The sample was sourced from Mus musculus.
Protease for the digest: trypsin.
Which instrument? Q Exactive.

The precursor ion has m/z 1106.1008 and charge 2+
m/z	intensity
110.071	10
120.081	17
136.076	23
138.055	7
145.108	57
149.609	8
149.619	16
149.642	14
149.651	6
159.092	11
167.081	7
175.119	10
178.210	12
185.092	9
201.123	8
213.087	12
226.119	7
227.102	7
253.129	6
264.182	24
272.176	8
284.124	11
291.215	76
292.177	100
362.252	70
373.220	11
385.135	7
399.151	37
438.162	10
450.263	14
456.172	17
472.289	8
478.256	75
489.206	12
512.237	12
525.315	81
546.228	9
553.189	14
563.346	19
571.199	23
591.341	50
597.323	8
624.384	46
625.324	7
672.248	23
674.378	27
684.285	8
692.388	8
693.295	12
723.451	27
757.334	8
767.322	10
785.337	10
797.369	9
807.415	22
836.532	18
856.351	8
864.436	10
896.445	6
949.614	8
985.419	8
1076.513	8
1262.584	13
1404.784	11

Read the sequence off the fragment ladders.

The 2+ precursor ion, m/z 1106.1008, has neutral mass 2210.187 Da.

y series read C-terminus first; origin at water plus a proton (19.018):
y1 291.215: +272.197 = K(+144.10)
y2 362.252: +71.037 = A
y3 525.315: +163.063 = Y
y4 624.384: +99.069 = V
y5 723.451: +99.067 = V
y6 836.532: +113.081 = L/I
y7 949.614: +113.082 = L/I
y ion 1404.784: +455.170 = residues left unassigned
Whole peptide (MH+) minus the last y ion: 806.41 = residues left unassigned

b ladder as read from the N-terminus, with a proton (1.007) as the base:
b1 292.177: +291.170 = F with the terminal +144.10
b2 478.256: +186.079 = W
b3 591.341: +113.085 = L/I
b4 692.388: +101.047 = T
b5 807.415: +115.027 = maybe D
b6 864.436: +57.021 = G
b8 1076.513: +212.077 = a gap consistent with D + P
b ion 1262.584: +186.071 = a gap consistent with W, or A + D, or E + G

Result: (itraq4)-FWLT[115.027 Da]G[212.077 Da][186.071 Da]LLVVYAK(itraq4), incomplete where a mass is shown. L = Leu or Ile.

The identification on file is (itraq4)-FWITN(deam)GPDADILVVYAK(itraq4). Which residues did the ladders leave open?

The gap of 115.027 is N(deam), calculated 115.027.
The gap of 212.077 is PD, calculated 212.080.
The gap of 186.071 is AD, calculated 186.064.
Whole peptide: calculated 2210.187 Da, measured 2210.187.

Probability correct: 0.99
Fragment matches: y1 (291.215), y2 (362.252), y3 (525.315), y4 (624.384), y5 (723.451), y6 (836.532), y7 (949.614), y11++ (674.378), y12 (1404.784), b1 (292.177), b2 (478.256), b3 (591.341), b4 (692.388), b5 (807.415), b6 (864.436), b8 (1076.513), b10 (1262.584), a1 (264.182), a2 (450.263), a3 (563.346), int PD-CO (185.092), int PD (213.087), int PDA (284.124), int N(deam)GPD (385.135), int PDAD (399.151), int PDADI (512.237), imm(F) (120.081), imm(Y) (136.076), imm(W) (159.092), cleaved tag (145.108)